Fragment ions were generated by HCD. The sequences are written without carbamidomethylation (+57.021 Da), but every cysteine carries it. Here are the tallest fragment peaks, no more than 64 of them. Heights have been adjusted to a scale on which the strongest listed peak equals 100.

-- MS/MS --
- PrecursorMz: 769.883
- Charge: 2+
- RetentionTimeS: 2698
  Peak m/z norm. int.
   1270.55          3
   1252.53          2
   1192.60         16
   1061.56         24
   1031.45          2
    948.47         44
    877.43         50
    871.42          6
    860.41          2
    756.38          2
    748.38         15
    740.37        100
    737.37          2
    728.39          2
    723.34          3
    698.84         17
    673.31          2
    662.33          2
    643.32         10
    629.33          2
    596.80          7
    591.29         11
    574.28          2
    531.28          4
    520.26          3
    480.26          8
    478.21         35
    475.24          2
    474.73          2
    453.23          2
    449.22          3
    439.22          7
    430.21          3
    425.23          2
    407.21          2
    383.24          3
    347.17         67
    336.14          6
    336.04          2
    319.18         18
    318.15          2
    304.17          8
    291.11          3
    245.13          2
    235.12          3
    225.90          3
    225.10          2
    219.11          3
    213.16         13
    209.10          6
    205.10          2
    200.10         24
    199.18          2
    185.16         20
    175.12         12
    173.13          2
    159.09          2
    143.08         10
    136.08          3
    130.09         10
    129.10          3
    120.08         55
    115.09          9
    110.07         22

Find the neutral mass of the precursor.
1537.751 Da, which is the difference m/z − 1.00728 multiplied by 2.

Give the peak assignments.
175.12 y1 +R; 480.26 y4 +GFT; 643.32 y5 +Y; 740.37 y6 +P; 877.43 y7 +H; 439.22 y7^2; 948.47 y8 +A; 474.73 y8^2; 1061.56 y9 +L; 531.28 y9^2; 1192.60 y10 +M; 596.80 y10^2; 698.84 y12^2 +GF; 143.08 b1 +[Carbamyl]-V; 200.10 b2 +G; 347.17 b3 +F; 478.21 b4 +M; 591.29 b5 +L; 662.33 b6 +A; 723.34 y6-NH3; 860.41 y7-NH3; 430.21 y7-H2O^2; 115.09 a1; 319.18 a3; 205.10 int GF; 209.10 int AH; 235.12 int HP; 245.13 int ML; 336.14 int GFM; 449.22 int GFML; 453.23 int MLAH; 110.07 immonium H; 120.08 immonium F; 136.08 immonium Y; 475.24 y8^2 iso1

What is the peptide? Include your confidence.
  [Carbamyl]-VGFMLAHPYGFTR - 99%

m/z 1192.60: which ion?
Peak at m/z 1192.60, assigned y10: the last 10 residues (MLAHPYGFTR), charge 1+.